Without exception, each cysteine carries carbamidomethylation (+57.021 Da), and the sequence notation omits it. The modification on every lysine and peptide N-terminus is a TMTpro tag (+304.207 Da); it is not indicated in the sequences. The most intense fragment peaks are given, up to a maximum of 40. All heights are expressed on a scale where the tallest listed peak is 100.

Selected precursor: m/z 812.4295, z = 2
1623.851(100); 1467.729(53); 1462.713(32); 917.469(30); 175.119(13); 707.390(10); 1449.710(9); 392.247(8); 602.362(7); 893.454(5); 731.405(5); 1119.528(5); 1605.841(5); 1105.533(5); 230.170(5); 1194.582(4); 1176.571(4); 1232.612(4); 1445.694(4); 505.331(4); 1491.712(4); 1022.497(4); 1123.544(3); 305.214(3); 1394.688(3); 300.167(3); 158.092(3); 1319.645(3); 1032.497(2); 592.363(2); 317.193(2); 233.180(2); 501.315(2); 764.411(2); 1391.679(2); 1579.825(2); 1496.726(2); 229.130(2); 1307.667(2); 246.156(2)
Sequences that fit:
  SLSDGEETAIAAR	high, 99%
Mods: only the fixed ones; Molecular formula: C61[13C]7H115N17[15N]2O26; Theoretical neutral mass: 1622.8436 Da; Mass error: +0.5 ppm; Bond coverage: 12 of 12; Protein: Cytosolic phospholipase A2 gamma-like (LOC103052333, A0A9F5JB78); Measured neutral mass: 1622.844 Da; Residues whose order the peaks leave open: none
Fragment ions: 175.119 = y1 | 246.156 = y2 | 317.193 = y3 | 501.315 = y5 | 602.362 = y6 | 731.405 = y7 | 917.469 = y9 | 1032.497 = y10 | 1119.528 = y11 | 1232.612 = y12 | 392.247 = b1 | 505.331 = b2 | 592.363 = b3 | 707.390 = b4 | 764.411 = b5 | 893.454 = b6 | 1022.497 = b7 | 1123.544 = b8 | 1194.582 = b9 | 1307.667 = b10 | 158.092 = y1-NH3 | 229.130 = y2-NH3 | 300.167 = y3-NH3 | 1105.533 = b8-H2O | 1176.571 = b9-H2O | 1623.851 = parent | 305.214 = cleaved tag

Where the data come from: The sample was sourced from Python bivittatus. The sample: material: heart ventricle tissue; mixed: pooled feeding timepoints (TMT multiplex). Digestion was done with trypsin. MS/MS acquired on Q Exactive HF-X. Fragments with a clear isotope pattern were recalculated as singly charged ions.